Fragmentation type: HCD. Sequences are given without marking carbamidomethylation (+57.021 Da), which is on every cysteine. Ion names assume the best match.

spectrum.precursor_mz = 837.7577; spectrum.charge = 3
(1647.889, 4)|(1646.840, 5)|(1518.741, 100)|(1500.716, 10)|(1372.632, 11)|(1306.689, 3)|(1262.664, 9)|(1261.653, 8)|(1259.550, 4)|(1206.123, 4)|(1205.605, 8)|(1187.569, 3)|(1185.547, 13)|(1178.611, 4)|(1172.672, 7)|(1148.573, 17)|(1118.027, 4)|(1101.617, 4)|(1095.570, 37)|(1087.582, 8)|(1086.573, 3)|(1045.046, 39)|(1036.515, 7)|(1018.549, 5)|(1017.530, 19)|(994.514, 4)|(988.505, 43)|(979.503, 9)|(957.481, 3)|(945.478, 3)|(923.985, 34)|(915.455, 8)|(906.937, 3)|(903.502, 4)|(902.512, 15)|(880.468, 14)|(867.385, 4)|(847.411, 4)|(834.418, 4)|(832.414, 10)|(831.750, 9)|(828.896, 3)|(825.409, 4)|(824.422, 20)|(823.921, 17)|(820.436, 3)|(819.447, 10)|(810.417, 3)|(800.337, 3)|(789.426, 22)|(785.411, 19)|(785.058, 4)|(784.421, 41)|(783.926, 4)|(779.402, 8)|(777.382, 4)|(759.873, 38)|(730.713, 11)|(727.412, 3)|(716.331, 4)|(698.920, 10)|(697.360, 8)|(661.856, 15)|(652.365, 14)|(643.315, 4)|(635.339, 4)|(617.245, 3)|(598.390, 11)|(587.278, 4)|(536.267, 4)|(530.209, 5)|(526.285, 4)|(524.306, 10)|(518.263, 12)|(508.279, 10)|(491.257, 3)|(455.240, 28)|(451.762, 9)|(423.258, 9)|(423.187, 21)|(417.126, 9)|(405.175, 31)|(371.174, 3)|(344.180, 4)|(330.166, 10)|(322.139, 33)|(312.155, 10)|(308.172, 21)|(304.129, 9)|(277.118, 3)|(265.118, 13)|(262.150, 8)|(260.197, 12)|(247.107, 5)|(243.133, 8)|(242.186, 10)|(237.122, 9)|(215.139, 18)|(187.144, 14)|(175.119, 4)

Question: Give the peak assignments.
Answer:
- 260.197: y2
- 423.258: y3
- 524.306: y4
- 652.365: y5
- 789.426: y6
- 902.512: y7
- 451.762: y7++
- 1017.530: y8
- 1148.573: y9
- 1261.653: y10
- 1518.741: y12
- 759.873: y12++
- 1646.840: y13
- 823.921: y13++
- 880.468: y14++
- 923.985: y15++
- 988.505: y16++
- 1045.046: y17++
- 1095.570: y18++
- 730.713: y18+++
- 1205.605: y20++
- 322.139: b3
- 423.187: b4
- 536.267: b5
- 242.186: y2-H2O
- 635.339: y5-NH3
- 1500.716: y12-H2O
- 915.455: y15-NH3++
- 979.503: y16-H2O++
- 1086.573: y18-H2O++
- 304.129: b3-H2O
- 405.175: b4-H2O
- 518.263: b5-H2O
- 847.411: b8-H2O
- 1118.027: b19-NH3++
- 508.279: a5
- 831.750: p-H2O+++
- 187.144: internal-TL-CO
- 215.139: internal-TL
- 237.122: internal-YT-CO
- 243.133: internal-LE
- 247.107: internal-YT-H2O
- 265.118: internal-YT
- 312.155: internal-LES-H2O
- 330.166: internal-LES
- 344.180: internal-TLE
- 371.174: internal-PCL
- 617.245: internal-PCLMD
- 824.422: y13++ iso1
- 1262.664: y10 iso1

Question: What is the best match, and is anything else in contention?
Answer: TGYTLESLKPCLMDLHQTYLK (0.99)